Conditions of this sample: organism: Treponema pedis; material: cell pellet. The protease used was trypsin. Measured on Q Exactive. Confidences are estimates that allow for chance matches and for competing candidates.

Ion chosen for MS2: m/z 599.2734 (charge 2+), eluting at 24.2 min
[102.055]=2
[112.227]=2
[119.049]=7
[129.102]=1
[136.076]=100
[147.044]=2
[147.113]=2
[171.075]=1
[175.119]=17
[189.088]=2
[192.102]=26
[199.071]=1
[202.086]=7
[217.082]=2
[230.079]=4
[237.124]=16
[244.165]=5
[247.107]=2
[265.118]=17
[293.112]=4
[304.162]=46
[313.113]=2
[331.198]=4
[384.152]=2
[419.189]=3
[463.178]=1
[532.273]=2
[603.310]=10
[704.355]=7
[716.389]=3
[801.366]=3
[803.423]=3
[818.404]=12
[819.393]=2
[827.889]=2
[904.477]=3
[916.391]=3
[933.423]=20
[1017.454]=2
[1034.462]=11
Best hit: YTDNTALDER [0.99]
Modifications: none; Chemical formula: C49H76N14O21; Observed mass: 1196.532 Da; Residues whose order the peaks leave open: Y1-T2
What each peak is: [(102.055, "immonium E"), (136.076, "immonium Y"), (175.119, "y1"), (189.088, "int TD-28"), (199.071, "int TD-18"), (217.082, "int TD"), (230.079, "int DN"), (237.124, "a2"), (247.107, "b2-18"), (265.118, "b2"), (304.162, "y2"), (419.189, "y3"), (532.273, "y4"), (603.310, "y5"), (704.355, "y6"), (801.366, "y7-17"), (818.404, "y7"), (933.423, "y8"), (1017.454, "y9-17")]
Probable second peptide in the scan: YETSGGASLSPK [z=2] - y1 147.113, y2 244.165, b2 293.112, y3 331.198, y8 716.389, y9 803.423, y10 904.477